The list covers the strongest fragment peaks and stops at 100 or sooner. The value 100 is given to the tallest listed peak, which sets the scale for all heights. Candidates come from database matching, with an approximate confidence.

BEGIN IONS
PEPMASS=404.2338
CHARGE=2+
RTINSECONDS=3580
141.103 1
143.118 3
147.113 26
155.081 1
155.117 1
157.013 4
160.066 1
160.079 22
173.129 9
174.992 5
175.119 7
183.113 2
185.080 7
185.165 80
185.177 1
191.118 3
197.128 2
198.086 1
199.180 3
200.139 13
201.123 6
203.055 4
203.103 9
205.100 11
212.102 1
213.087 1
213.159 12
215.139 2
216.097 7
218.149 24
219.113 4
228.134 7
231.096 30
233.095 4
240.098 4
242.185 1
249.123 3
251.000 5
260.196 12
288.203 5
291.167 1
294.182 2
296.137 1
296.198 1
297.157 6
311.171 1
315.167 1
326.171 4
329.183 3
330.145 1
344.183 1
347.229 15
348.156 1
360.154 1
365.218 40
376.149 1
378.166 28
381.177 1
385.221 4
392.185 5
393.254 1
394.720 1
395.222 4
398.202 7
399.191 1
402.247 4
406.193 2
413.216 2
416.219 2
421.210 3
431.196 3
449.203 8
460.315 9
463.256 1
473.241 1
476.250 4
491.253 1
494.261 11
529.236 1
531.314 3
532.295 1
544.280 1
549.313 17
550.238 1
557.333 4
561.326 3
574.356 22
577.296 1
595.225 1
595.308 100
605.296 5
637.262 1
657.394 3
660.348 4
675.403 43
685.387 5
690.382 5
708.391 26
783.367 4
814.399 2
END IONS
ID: VITEFAK, probability 0.99
Modified residues: none
Formula: C38H62N8O11
Organism: Bdellovibrio bacteriovorus
Measured neutral mass: 806.453 Da
What each peak is: y1 at 147.11; y2 at 218.15; y3 at 365.22; y4 at 494.26; y5 at 595.31; y6 at 708.39; b2 at 213.16; y2-H2O at 200.14; y2-NH3 at 201.12; y4-H2O at 476.25; y5-H2O at 577.30; y6-H2O at 690.38; b3-H2O at 296.20; a2 at 185.17; int. FA-CO at 191.12; int. IT-H2O at 197.13; int. TE-CO at 203.10; int. TE-H2O at 213.09; int. IT at 215.14; int. FA at 219.11; int. TE at 231.10; int. ITE-H2O at 326.17; int. EFA-H2O at 330.15; int. ITE at 344.18; int. EFA at 348.16; int. TEF-H2O at 360.15; int. TEF at 378.17; int. TEFA at 449.20; int. ITEF at 491.25

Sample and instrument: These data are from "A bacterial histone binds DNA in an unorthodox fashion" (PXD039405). The sample: organism: Bdellovibrio bacteriovorus; material: cells; extract: whole cell extract; method: Q Exactive, HCD, 120 min gradient. Enzymatic digestion was performed using trypsin. MS2 fragmentation method: HCD.